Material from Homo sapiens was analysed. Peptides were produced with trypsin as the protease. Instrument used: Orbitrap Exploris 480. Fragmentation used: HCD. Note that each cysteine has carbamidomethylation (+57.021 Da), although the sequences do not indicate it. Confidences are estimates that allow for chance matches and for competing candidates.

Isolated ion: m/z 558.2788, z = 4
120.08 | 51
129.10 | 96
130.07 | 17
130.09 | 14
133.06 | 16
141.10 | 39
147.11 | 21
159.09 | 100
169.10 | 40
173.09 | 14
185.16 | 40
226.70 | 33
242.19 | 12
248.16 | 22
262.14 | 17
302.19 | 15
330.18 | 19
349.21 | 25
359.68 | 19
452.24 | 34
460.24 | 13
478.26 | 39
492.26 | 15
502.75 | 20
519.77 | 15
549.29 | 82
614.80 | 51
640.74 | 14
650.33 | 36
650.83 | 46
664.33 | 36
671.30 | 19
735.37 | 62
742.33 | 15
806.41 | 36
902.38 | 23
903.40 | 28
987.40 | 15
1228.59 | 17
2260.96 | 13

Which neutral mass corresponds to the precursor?
Neutral mass: 2229.086 Da; formula: (m/z − 1.00728) × 4.

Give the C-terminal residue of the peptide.
It is lysine (K).

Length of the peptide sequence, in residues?
Its length is 20 residues.

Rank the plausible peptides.
LKEEFQHAMGGVPAWAETTK
ID confidence: near certain

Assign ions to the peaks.
imm F at 120.08 | y1-H2O at 129.10 | y1-NH3 at 130.09 | int. PA-CO at 141.10 | y1 at 147.11 | imm W at 159.09 | int. PA at 169.10 | b2 at 242.19 | y2 at 248.16 | y3 at 349.21 | y6-NH3²⁺ at 359.68 | y8²⁺ at 452.24 | y4-H2O at 460.24 | y4 at 478.26 | b8²⁺ at 492.26 | y5 at 549.29 | b11²⁺ at 614.80 | y13-H2O²⁺ at 650.83 | b12²⁺ at 664.33 | y6 at 735.37 | y7 at 806.41 | b11 at 1228.59